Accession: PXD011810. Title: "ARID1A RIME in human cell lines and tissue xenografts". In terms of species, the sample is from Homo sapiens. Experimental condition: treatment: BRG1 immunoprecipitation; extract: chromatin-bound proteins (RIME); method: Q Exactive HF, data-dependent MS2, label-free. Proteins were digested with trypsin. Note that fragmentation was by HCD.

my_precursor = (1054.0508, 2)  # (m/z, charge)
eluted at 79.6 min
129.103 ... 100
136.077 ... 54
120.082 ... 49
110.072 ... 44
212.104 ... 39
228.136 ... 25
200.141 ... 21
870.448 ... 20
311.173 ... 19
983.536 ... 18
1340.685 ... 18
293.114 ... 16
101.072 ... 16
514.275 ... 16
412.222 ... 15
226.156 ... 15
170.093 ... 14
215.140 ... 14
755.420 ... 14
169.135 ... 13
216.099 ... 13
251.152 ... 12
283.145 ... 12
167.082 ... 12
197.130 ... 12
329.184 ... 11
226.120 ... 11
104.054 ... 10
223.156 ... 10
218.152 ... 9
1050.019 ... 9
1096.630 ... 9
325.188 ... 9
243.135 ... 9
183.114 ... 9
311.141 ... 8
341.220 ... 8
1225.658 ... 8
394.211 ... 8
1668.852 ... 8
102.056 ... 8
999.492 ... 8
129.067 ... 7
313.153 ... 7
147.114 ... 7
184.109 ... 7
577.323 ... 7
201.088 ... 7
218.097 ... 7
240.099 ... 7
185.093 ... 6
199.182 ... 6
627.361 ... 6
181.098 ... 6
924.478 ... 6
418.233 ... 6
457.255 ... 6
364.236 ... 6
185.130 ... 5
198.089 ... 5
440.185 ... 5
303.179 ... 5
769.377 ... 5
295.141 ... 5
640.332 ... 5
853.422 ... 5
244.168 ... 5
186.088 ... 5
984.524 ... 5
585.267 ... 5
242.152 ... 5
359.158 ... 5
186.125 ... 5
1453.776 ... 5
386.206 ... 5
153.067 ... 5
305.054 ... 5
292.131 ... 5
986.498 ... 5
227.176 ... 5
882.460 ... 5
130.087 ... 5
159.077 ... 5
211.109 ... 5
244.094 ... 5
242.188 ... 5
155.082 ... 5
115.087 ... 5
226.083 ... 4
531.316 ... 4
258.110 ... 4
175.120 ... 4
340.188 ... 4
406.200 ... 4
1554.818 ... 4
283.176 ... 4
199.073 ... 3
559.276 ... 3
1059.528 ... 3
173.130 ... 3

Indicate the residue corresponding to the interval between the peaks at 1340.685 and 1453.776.
The separation is 113.091, consistent with leucine or isoleucine (L/I) at residue mass 113.084.

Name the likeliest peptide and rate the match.
- ELPVNTLDELIDQLGGPQR [90%]

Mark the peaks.
y8 870.448, y9 983.536, y12 1340.685, Imm-Q 101.072, y5 514.275, a2 215.140, y7 755.420, b2 243.135, y11 1225.658, y15 1668.852, a1 102.056, y6 627.361, y17-NH3++ 924.478, y4 457.255, y2 303.179, y8-NH3 853.422, y13 1453.776, b8 882.460, y1 175.120, b3 340.188, y14 1554.818

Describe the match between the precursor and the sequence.
Since the calculated m/z is 1054.0551, the error works out to -4.1 ppm.

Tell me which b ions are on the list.
b2, b3 and b8.

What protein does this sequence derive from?
Protein strawberry notch homolog 2 (SBNO2, Q9Y2G9), residues 728 to 746.

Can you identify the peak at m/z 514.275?
For m/z 514.275, the assignment is y5: the last 5 residues (GGPQR), charge 1+.